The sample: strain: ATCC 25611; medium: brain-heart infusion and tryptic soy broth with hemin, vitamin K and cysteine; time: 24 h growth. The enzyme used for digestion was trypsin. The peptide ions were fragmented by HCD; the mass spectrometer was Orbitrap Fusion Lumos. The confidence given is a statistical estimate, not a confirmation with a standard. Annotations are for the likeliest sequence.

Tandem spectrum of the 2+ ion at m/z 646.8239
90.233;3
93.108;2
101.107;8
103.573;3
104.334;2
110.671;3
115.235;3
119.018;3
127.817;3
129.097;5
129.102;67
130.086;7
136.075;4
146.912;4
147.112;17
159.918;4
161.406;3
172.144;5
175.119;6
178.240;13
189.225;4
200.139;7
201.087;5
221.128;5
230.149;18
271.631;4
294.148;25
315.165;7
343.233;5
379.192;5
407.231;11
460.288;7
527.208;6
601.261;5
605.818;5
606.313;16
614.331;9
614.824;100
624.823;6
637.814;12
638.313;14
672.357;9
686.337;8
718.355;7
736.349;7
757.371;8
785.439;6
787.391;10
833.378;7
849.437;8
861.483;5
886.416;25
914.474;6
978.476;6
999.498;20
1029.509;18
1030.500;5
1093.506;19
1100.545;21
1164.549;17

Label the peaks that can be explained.
y_1 at 147.11 | y_2 at 294.15 | y_3 at 407.23 | y_6 at 736.35 | y_7 at 849.44 | y_8 at 978.48 | y_9 at 1093.51 | y_10 at 1164.55 | b_2 at 200.14 | b_3 at 315.17 | b_6 at 686.34 | b_7 at 757.37 | b_7^2 at 379.19 | b_8 at 886.42 | b_9 at 999.50 | y_1-H2O at 129.10 | y_1-NH3 at 130.09 | y_2-CH4SO at 230.15 | y_3-CH4SO at 343.23 | y_6-CH4SO at 672.36 | y_7-CH4SO at 785.44 | y_9-CH4SO at 1029.51 | y_10-CH4SO at 1100.55 | a_1 at 101.11 | a_2 at 172.14 | p-CH4SO^2 at 614.82 | p-H2O^2 at 637.81 | p-NH3^2 at 638.31

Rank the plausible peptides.
KAN(deam)ELEAEIM(ox)K
Certainty: very high, 99%
Alternative assignments: none in contention